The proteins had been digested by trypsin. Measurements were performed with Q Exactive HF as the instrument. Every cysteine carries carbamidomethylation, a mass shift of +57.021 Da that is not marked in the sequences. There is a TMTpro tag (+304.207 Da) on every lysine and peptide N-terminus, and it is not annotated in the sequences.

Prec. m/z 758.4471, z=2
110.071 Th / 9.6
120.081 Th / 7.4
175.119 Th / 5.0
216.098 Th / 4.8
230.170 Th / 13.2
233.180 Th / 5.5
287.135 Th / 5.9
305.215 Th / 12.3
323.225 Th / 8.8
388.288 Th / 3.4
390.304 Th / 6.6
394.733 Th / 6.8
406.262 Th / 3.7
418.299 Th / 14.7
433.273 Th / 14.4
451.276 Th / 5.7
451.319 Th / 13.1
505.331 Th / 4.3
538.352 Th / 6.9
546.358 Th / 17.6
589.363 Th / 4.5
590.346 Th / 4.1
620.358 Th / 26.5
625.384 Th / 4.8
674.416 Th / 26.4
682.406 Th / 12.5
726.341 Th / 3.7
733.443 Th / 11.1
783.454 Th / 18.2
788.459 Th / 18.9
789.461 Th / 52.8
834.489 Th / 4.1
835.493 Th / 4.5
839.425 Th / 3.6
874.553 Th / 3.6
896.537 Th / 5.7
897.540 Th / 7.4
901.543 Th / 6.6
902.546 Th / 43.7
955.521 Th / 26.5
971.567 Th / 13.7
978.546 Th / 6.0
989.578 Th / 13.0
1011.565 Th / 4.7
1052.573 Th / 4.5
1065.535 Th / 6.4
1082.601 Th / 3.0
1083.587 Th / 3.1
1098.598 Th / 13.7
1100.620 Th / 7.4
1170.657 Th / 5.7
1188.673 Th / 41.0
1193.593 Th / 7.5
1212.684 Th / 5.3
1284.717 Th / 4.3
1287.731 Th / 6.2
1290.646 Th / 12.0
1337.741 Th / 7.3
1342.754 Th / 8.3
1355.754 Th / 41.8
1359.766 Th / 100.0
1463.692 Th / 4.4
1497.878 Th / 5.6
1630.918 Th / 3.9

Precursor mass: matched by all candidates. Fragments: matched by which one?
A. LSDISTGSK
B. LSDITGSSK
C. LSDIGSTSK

Best fit: B
b and y ions matched: 11 for A, 14 for B and 11 for C.

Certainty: very high, 99%
Matched peaks:
- intact tag, 305.22
- a1, 390.30
- b1, 418.30
- y1, 451.32
- b2, 505.33
- y2, 538.35
- b3, 620.36
- y3, 625.38
- y4, 682.41
- b4, 733.44
- y5, 783.45
- b5, 834.49
- y6, 896.54
- b7, 978.55
- y7, 1011.57
- y8, 1098.60